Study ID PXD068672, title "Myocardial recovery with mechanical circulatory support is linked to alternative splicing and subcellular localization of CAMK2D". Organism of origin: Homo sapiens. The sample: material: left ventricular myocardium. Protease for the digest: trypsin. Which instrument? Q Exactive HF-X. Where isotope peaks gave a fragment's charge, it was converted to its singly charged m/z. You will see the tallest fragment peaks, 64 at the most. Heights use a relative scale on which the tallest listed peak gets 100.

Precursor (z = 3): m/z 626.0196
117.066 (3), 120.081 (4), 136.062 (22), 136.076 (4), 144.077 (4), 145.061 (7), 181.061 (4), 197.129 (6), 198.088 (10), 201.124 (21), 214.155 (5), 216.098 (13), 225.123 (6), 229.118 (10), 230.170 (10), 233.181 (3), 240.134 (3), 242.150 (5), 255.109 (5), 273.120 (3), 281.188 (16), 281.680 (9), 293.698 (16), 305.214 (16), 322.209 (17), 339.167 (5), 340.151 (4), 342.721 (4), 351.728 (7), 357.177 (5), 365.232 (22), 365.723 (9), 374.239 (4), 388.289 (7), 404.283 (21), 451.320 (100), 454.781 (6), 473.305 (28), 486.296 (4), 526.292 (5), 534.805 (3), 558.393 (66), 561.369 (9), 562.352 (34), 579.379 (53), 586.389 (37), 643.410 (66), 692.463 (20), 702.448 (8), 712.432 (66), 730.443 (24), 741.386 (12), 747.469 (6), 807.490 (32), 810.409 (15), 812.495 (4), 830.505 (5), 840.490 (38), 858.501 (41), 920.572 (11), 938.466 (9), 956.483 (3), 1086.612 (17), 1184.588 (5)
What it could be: {"[TMTpro]-VS[Phospho]LGSQIDLQK[TMTpro]": "99%"}
Precursor error: +0.3 ppm; Share of listed intensity explained: 63%; Backbone bonds with an ion: 7 of 10; Protein: Protein cordon-bleu (COBL, O75128); Location: 320-330; Taxon: Homo sapiens; Observed mass: 1875.037 Da; Residues the ladder does not order: S2-G4, S5-Q6
Peak identities:
117.066 3 int GS-CO
120.081 4 unassigned
136.062 22 unassigned
136.076 4 unassigned
144.077 4 unassigned
145.061 7 int GS
181.061 4 unassigned
197.129 6 unassigned
198.088 10 int SQ-H2O
201.124 21 int ID-CO
214.155 5 int QI-CO
216.098 13 int SQ
225.123 6 unassigned
229.118 10 int ID
230.170 10 unassigned
233.181 3 unassigned
240.134 3 unassigned
242.150 5 int QI
255.109 5 int GSQ-H2O
273.120 3 int GSQ
281.188 16 unassigned
281.680 9 y2-NH3++
293.698 16 unassigned
305.214 16 intact tag
322.209 17 unassigned
339.167 5 unassigned
340.151 4 unassigned
342.721 4 unassigned
351.728 7 unassigned
357.177 5 int QID
365.232 22 unassigned
365.723 9 unassigned
374.239 4 unassigned
388.289 7 unassigned
404.283 21 b1+
451.320 100 y1+
454.781 6 unassigned
473.305 28 b2-H3PO4+
486.296 4 unassigned
526.292 5 unassigned
534.805 3 unassigned
558.393 66 unassigned
561.369 9 y2-H2O+
562.352 34 y2-NH3+
579.379 53 y2+
586.389 37 b3-H3PO4+
643.410 66 b4-H3PO4+
692.463 20 y3+
702.448 8 unassigned
712.432 66 unassigned
730.443 24 b5-H3PO4+
741.386 12 b4+
747.469 6 unassigned
807.490 32 y4+
810.409 15 b5-H2O+
812.495 4 unassigned
830.505 5 unassigned
840.490 38 unassigned
858.501 41 b6-H3PO4+
920.572 11 y5+
938.466 9 b6-H2O+
956.483 3 b6+
1086.612 17 b8-H3PO4+
1184.588 5 b8+